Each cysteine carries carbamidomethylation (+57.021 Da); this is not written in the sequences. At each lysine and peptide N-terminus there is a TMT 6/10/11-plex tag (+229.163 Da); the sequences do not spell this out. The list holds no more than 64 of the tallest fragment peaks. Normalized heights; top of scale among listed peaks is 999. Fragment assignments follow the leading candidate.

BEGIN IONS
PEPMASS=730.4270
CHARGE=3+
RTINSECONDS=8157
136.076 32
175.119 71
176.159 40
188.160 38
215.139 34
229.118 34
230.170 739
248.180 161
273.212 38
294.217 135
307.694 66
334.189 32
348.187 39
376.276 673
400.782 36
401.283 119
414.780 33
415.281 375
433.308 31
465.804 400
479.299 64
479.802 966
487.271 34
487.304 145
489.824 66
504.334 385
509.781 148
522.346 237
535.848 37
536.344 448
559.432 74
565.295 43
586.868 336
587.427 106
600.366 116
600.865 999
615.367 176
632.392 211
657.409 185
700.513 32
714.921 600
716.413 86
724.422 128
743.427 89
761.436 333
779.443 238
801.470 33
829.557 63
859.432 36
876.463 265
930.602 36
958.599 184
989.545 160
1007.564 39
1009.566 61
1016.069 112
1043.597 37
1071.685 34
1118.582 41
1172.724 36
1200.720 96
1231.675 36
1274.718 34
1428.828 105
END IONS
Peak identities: 229.118 = internal LD, 230.170 = intact tag, 294.217 = b1²⁺, 376.276 = y1, 415.281 = b3²⁺, 479.802 = b4²⁺, 487.304 = y2-NH3, 504.334 = y2, 536.344 = b5²⁺, 559.432 = a1, 587.427 = b1, 600.865 = b6²⁺, 615.367 = y3-NH3, 632.392 = y3, 657.409 = b7²⁺, 700.513 = b2, 714.921 = b8²⁺, 724.422 = p-H2O³⁺, 743.427 = y4-H2O, 761.436 = y4, 779.443 = b9²⁺, 829.557 = b3, 859.432 = y5-NH3, 876.463 = y5, 930.602 = a4, 958.599 = b4, 989.545 = y6, 1071.685 = b5, 1118.582 = y7, 1172.724 = a6, 1200.720 = b6, 1231.675 = y8, 1428.828 = b8
Rank 1: KLEELELDEQQK - 0.99
Error: +1.5 ppm
Matched intensity: 75%
Source protein: Dual specificity mitogen-activated protein kinase kinase 2 (MAP2K2, P36507)
Taxon: Homo sapiens
Neutral mass: 2188.259 Da
Order not fixed by the main ion series: none

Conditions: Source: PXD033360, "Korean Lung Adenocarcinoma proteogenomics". The sample is from Homo sapiens. Experimental condition: material: lung tissue; clinical group: never-smoker lung adenocarcinoma without EGFR or ALK alteration; extract: tryptic peptides, high-pH reversed-phase fraction, global proteome; fraction: 8. The protein sample was treated with trypsin for digestion. Setup: Q Exactive, HCD.